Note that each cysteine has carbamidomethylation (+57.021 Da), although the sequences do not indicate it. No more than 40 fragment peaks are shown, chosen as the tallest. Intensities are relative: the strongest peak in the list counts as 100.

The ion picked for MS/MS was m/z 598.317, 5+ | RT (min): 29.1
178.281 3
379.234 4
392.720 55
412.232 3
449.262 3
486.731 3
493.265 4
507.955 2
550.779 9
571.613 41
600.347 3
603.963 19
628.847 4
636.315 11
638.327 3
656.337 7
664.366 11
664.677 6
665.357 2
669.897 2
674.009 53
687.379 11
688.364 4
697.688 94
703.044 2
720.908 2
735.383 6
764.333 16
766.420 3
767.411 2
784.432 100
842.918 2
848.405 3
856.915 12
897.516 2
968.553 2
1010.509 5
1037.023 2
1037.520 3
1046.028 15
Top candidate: SNFSRGDERRHEAAVPPLAIPSARPEK - fairly confident
Formula: C128H207N43O40
Calculated mass: 2986.5485 Da
Explained intensity: 88%
Cleavages seen: 9 of 26
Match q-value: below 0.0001
From protein: Zinc finger CCCH domain-containing protein 14 (ZC3H14, Q6PJT7)
Residues: 100-126
Protein's organism: Homo sapiens
Assignments:
m/z 784.432: y7
m/z 697.688: b19+++
m/z 392.720: y7++
m/z 674.009: b18+++
m/z 571.613: b15+++
m/z 603.963: b16+++
m/z 764.333: b7
m/z 1046.028: b19++
m/z 856.915: b15++
m/z 687.379: y6
m/z 636.315: b17+++
m/z 735.383: b20+++
m/z 1010.509: b18++
m/z 379.234: internal PPLA
m/z 1037.520: b19-NH3++
m/z 638.327: internal PSARPE
m/z 449.262: y8++
m/z 600.347: y5
m/z 848.405: b15-NH3++
m/z 766.420: y7-H2O
m/z 412.232: internal PSAR
m/z 897.516: y8
m/z 968.553: y9
m/z 767.411: y7-NH3
m/z 1037.023: b19-H2O++

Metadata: Organisms in this study: Homo sapiens and Mus musculus. The digest was prepared with trypsin. Run on Orbitrap Fusion Lumos, fragmented with HCD.